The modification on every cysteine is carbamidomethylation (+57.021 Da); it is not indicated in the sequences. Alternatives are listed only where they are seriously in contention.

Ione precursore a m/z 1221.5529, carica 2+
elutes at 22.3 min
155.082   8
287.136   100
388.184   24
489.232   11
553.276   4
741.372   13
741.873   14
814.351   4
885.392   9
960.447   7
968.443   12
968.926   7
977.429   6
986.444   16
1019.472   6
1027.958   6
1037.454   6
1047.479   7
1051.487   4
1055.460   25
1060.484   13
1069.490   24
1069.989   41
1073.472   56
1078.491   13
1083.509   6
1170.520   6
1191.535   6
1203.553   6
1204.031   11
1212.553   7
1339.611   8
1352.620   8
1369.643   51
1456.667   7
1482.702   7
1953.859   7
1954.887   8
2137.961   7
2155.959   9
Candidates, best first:
* THTNVM[Oxidation]NATSPPAGSNGNSVTTPGN 0.90
Mods: oxidation on M6
Calculated mass: 2441.0877 Da
Precursor error: +1.4 ppm
Bond coverage: 11 of 24
Organism: Homo sapiens
Precursor neutral mass: 2441.091 Da
Order not shown by the fragments: T1-V5, M6-N7, P12-G14, N16-V20, P23-N25
Fragment assignments:
internal PG 155.082
y_3 287.136
y_4 388.184
y_5 489.232
b_5 553.276
b_7 814.351
b_8 885.392
y_10 960.447
b_9-H2O 968.443
b_20-NH3 2+ 968.926
b_20 2+ 977.429
b_9 986.444
b_21 2+ 1027.958
y_11 1047.479
b_10-H2O 1055.460
b_22-H2O 2+ 1069.490
b_22-NH3 2+ 1069.989
b_10 1073.472
b_22 2+ 1078.491
b_11 1170.520
parent-H2O 2+ 1212.553
y_15-NH3 1352.620
y_15 1369.643
y_16 1456.667
b_20 1953.859
b_22-H2O 2137.961
b_22 2155.959

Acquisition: Organism: Homo sapiens. Tandem mass spectra were obtained by HCD.